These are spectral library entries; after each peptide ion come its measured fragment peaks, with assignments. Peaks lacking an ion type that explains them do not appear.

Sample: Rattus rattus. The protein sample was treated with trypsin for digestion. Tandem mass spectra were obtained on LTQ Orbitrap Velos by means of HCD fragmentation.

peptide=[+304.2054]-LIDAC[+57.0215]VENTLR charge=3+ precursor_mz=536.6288
112.087 (0.042) <R-NH3 immonium>
133.043 (0.284) <C(cam) immonium>
158.092 (0.095) <y1-NH3>
175.119 (0.439) <y1>
271.177 (0.073) <y2-NH3>
288.204 (0.088) <y2>
305.210 (0.163) <tag ion>
327.130 (0.098) <internal ENT-H2O>
345.138 (0.040) <internal ENT>
371.239 (0.043) <y3-H2O>
389.250 (0.070) <y3>
390.300 (0.127) <a1>
418.294 (1.000) <b1>
486.266 (0.071) <y4-NH3>
503.293 (0.265) <y4>
503.381 (0.046) <a2>
531.378 (0.210) <b2>
614.324 (0.118) <y5-H2O>
615.310 (0.063) <y5-NH3>
632.337 (0.438) <y5>
646.405 (0.669) <b3>
717.443 (0.100) <b4>
731.405 (0.256) <y6>
877.472 (0.047) <b5>
891.435 (0.131) <y7>
962.467 (0.042) <y8>
Confidence in the match: 99%

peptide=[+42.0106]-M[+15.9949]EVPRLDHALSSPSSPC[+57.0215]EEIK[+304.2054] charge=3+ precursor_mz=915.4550
102.055 (0.072) <E immonium>
110.071 (1.000) <H immonium>
133.043 (0.087) <C(cam) immonium>
157.097 (0.182) <internal SP-CO>
167.082 (0.218) <internal SP-H2O>
183.113 (0.127) <internal LS-H2O>
185.092 (0.166) <internal SP>
190.053 (0.804) <b1>
201.123 (0.079) <internal LS>
230.096 (0.204) <internal PC[+57.0215]-CO>
254.113 (0.307) <internal SSP-H2O>
255.098 (0.261) <b2-CH4SO>
258.091 (0.402) <internal PC[+57.0215]>
272.124 (0.067) <internal SSP>
290.081 (0.129) <internal C[+57.0215]E>
319.096 (0.344) <b2>
326.171 (0.081) <internal EVP>
354.166 (0.086) <b3-CH4SO>
387.133 (0.237) <internal PC[+57.0215]E>
390.170 (0.070) <a3>
419.124 (0.169) <internal C[+57.0215]EE>
451.316 (0.771) <y1>
482.272 (0.214) <internal EVPR>
516.175 (0.294) <internal PC[+57.0215]EE>
518.748 (0.701) <b8++>
554.265 (0.254) <b9++>
564.399 (0.291) <y2>
619.331 (0.223) <internal PRLDH>
675.435 (0.065) <y3-H2O>
690.365 (0.081) <internal PRLDHA>
693.444 (0.146) <y3>
804.472 (0.067) <y4-H2O>
822.484 (0.121) <y4>
835.431 (0.875) <b7-CH4SO>
899.429 (0.786) <b7>
972.491 (0.129) <b8-CH4SO>
982.518 (0.087) <y5>
1079.565 (0.133) <y6>
Confidence in the match: 99%

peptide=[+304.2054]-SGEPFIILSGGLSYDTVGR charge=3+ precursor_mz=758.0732
102.055 (0.057) <E immonium>
136.076 (0.136) <Y immonium>
158.092 (0.052) <y1-NH3>
173.128 (0.094) <internal LS-CO>
175.119 (0.232) <y1>
199.181 (0.071) <internal II-CO>
201.124 (0.081) <internal LS>
215.113 (0.072) <y2-NH3>
217.084 (0.049) <internal DT>
223.107 (0.093) <internal SY-CO>
227.176 (0.056) <internal II>
232.139 (0.082) <y2>
251.101 (0.047) <internal SY>
305.209 (0.069) <tag ion>
315.165 (0.045) <internal LSGG>
366.127 (0.046) <internal SYD>
392.240 (0.122) <b1>
414.247 (0.092) <y4-H2O>
432.257 (0.347) <y4>
449.262 (0.096) <b2>
550.312 (0.162) <a3>
578.305 (1.000) <b3>
675.362 (0.147) <b4>
676.375 (0.106) <b4 M+1>
710.351 (0.053) <y6>
794.432 (0.293) <a5>
797.376 (0.133) <y7>
822.427 (0.860) <b5>
907.517 (0.125) <a6>
935.511 (0.481) <b6>
1024.503 (0.101) <y10>
1048.599 (0.106) <b7>
1111.540 (0.127) <y11>
Confidence in the match: 99%